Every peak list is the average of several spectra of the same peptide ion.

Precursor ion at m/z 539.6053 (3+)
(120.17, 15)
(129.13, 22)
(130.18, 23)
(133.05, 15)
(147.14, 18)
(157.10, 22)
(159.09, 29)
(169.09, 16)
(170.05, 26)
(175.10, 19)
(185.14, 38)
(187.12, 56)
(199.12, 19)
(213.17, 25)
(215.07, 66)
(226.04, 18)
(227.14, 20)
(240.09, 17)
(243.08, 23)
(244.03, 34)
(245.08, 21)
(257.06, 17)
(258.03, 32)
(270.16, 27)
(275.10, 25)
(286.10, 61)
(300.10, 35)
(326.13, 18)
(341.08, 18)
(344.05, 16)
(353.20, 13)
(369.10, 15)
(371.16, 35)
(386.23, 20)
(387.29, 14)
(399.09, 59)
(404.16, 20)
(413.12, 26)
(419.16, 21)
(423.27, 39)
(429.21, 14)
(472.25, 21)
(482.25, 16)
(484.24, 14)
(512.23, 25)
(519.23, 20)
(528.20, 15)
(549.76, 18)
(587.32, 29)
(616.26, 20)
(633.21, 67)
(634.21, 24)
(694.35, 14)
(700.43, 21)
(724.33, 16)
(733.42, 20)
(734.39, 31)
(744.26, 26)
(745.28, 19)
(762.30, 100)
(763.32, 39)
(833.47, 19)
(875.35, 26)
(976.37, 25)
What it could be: {"VDAIIETLENDEQK": "confident"}
Molecular formula: C68H113N17O28 | Intensity explained: 45% | Bond coverage: 12 of 13 | Stretches of unproven order: V1-D2
Assignments:
147.14: y1
187.12: a2
215.07: b2
257.06: y2-H2O
258.03: a3
275.10: y2
286.10: b3
399.09: b4
404.16: y3
419.16: b8-H2O(2+)
512.23: b5
519.23: y4
549.76: b10(2+)
633.21: y5
634.21: y5+i
724.33: b7-H2O
744.26: y6-H2O
762.30: y6
763.32: y6+i
875.35: y7
976.37: y8

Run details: Taxonomy: Zea mays. Frag. method: HCD. Expect fragment mass errors of up to 0.5 m/z.